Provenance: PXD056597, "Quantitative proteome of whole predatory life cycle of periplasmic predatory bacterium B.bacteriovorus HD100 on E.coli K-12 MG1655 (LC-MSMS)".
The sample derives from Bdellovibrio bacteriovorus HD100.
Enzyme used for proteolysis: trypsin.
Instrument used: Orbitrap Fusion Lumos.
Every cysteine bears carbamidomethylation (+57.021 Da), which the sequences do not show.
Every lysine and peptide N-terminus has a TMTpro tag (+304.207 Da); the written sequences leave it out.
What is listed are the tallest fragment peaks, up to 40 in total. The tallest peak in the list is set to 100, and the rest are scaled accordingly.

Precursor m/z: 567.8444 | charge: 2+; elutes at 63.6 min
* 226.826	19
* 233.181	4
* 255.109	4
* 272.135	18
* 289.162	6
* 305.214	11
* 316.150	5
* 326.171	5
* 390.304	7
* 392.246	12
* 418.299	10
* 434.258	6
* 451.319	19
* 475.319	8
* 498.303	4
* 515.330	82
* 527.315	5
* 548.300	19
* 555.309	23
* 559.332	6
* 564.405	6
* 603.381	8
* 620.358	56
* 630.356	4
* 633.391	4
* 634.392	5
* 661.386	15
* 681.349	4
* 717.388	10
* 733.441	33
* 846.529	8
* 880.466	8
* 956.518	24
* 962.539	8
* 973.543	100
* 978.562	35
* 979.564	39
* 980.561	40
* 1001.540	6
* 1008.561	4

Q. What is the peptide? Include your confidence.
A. ISDLINR (prob. 98%)

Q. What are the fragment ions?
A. {"272.135": "y2-NH3", "289.162": "y2", "305.214": "tag ion", "316.150": "int(SDL)", "390.304": "a1", "418.299": "b1", "498.303": "y4-NH3", "515.330": "y4", "559.332": "precursor-NH3^2", "620.358": "b3", "630.356": "y5", "717.388": "y6", "733.441": "b4", "846.529": "b5"}

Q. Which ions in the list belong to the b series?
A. b1, b3, b4 and b5.

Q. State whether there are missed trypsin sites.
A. Zero.

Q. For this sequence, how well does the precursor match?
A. The theoretical m/z is 567.8437, which gives an error of +1.2 ppm.

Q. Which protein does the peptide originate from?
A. Ribosomal RNA small subunit methyltransferase E (Bd3271, Q6MI96), residues 157 to 163.